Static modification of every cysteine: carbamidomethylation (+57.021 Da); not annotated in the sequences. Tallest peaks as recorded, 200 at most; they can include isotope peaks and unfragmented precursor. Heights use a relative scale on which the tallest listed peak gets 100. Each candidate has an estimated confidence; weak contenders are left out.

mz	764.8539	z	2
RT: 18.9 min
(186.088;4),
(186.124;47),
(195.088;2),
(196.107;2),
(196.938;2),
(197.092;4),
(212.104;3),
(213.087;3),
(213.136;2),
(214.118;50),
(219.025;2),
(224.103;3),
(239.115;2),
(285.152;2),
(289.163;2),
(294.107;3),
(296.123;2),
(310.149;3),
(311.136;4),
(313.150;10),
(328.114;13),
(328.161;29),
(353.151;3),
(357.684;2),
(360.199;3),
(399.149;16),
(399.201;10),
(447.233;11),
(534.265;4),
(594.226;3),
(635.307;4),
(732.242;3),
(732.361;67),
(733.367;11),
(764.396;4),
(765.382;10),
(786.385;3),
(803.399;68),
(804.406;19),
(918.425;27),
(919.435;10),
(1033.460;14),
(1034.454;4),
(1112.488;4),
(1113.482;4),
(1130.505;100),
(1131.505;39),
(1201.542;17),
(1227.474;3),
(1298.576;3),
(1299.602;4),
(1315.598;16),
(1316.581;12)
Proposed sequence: NVNAPDDAPTSSANR (0.99)
Chemical formula: C60H97N21O26 | Calculated mass: 1527.6914 Da | Mass error: +1.2 ppm | Intensity explained: 89% | Bond coverage: 12 of 14 | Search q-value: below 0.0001 | From protein: Major facilitator superfamily (MFS) profile domain-containing protein (LMXM_22_1050, E9AVT7) | Protein's organism: Leishmania mexicana | Measured neutral mass: 1527.693 Da | Residues the ladder does not order: N1-V2, N14-R15
Assignments:
  186.088 int NA
  186.124 a2
  196.107 b2-H2O
  197.092 b2-NH3
  213.087 int PD
  214.118 b2
  289.163 y2
  310.149 b3-H2O
  311.136 b3-NH3
  328.114 int PDD
  328.161 b3
  357.684 y7-H2O^2+
  360.199 y3
  399.149 int APDD
  399.201 b4
  447.233 y4
  534.265 y5
  635.307 y6
  732.361 y7
  733.367 y7 iso1
  786.385 y8-NH3
  803.399 y8
  804.406 y8 iso1
  918.425 y9
  919.435 y9 iso1
  1033.460 y10
  1034.454 y10 iso1
  1112.488 y11-H2O
  1113.482 y11-H2O iso1
  1130.505 y11
  1131.505 y11 iso1
  1201.542 y12
  1298.576 y13-NH3
  1315.598 y13

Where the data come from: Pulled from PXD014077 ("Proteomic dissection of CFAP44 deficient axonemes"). Sampled organism(s): Leishmania mexicana MHOM/GT/2001/U1103. The study asks how loss of the axonemal protein CFAP44 changes the protein composition of the Leishmania mexicana flagellar axoneme. Flagellar skeletons were purified from CFAP44 knockout promastigotes and the parental Cas9 T7 line and compared by label-free quantitative proteomics. Experimental condition: strain: MHOM/GT/2001/U1103 Cas9 T7; material: flagellar skeletons (axonemes) of promastigotes; genotype: parental (Cas9 T7); extract: detergent- and salt-insoluble flagellar skeleton fraction. enzyme=trypsin. The fragmentation method was HCD, and the measurements were made on Q Exactive.